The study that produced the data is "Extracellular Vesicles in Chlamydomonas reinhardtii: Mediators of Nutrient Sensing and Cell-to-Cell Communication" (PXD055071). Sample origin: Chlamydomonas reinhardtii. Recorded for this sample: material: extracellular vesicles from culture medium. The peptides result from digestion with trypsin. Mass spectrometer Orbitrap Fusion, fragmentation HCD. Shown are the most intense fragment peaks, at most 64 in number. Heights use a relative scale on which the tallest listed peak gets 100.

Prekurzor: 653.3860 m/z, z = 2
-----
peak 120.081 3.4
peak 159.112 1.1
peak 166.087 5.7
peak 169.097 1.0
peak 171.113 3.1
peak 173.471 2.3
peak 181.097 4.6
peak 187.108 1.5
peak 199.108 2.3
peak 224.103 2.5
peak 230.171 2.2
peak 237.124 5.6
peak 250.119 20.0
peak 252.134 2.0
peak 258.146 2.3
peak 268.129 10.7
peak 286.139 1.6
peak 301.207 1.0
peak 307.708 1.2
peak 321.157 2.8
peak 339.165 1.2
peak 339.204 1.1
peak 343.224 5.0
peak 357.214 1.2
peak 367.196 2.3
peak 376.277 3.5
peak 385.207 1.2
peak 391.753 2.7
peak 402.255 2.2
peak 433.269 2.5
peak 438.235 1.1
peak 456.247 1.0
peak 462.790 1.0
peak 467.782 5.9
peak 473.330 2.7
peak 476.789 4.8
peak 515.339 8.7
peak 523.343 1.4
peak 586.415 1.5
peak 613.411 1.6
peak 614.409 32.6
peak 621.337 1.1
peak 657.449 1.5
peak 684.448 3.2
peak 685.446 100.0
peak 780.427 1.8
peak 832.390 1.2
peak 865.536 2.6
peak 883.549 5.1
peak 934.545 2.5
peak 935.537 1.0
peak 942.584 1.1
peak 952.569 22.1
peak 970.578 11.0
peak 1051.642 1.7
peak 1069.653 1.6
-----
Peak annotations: {"b5": 685.446, "b4": 614.409, "b8-H2O": 952.569, "b8": 970.578, "int(PTS-H2O)": 268.129, "b3": 515.339, "y1": 166.087, "y2": 237.124, "b7": 883.549, "int(PT-H2O)": 181.097, "immonium F": 120.081, "int(VA)": 171.113, "b7-H2O": 865.536, "int(PT)": 199.108, "int(SVA)": 258.146, "intact tag": 230.171, "b2": 402.255, "b9-H2O": 1051.642, "int(PTS)": 286.139, "b9": 1069.653, "a4": 586.415, "int(SV)": 187.108, "a5": 657.449, "int(PTSV)": 385.207, "a8": 942.584, "int(SV-CO)": 159.112, "int(PTSVA)": 456.247, "b1": 301.207, "int(AP)": 169.097}
Best hit: (+229.16)-ATLVAPTSVAF 0.99
Elemental formula: C58[13C]4H101N12[15N]O17
Cleavages seen: 9 of 10
Observed mass: 1304.757 Da
Residues the ladder does not order: P6-T7